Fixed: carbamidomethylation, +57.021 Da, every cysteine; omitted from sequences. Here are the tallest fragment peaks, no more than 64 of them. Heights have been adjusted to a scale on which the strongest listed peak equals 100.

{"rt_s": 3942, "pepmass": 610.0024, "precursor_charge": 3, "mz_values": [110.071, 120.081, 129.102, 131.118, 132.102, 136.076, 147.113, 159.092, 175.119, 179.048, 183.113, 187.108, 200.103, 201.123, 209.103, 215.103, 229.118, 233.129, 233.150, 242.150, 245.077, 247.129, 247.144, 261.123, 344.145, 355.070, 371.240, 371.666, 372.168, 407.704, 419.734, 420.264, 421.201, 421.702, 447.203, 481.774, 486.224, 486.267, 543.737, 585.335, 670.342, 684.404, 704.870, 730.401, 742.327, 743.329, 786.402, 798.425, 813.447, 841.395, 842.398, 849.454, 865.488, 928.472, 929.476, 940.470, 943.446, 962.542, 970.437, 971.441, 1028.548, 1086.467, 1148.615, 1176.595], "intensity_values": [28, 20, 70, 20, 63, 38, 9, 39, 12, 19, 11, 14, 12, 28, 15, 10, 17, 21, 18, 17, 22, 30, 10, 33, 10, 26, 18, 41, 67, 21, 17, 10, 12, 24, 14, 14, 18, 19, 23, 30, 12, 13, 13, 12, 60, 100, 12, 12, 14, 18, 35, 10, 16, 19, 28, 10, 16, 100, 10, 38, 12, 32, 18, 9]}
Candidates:
  KKYPYWPHRPIETL [99%]
Formula: C89H130N22O20 | Monoisotopic mass: 1826.9832 Da | Backbone bonds with an ion: 7 of 13 | Neutral mass: 1826.985 Da | Residues the ladder does not order: P4-Y5, H8-E12
Peak labels: 110.071 -> imm. H, 129.102 -> b2++, 132.102 -> y1+, 136.076 -> imm. Y, 159.092 -> imm. W, 233.150 -> y2+, 420.264 -> b3+, 421.201 -> internal WPH, 447.203 -> internal PYW, 481.774 -> y8++, 704.870 -> y11++, 730.401 -> internal PHRPIE, 786.402 -> y12++, 798.425 -> b12++, 865.488 -> y7+, 962.542 -> y8+, 1148.615 -> y9+

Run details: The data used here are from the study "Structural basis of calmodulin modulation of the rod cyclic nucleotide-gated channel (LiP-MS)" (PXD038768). The sample was taken from Bos taurus. Experimental condition: material: rod outer segment membranes. Digestion was done with trypsin. Instrument: Orbitrap Exploris 480; fragmentation: HCD.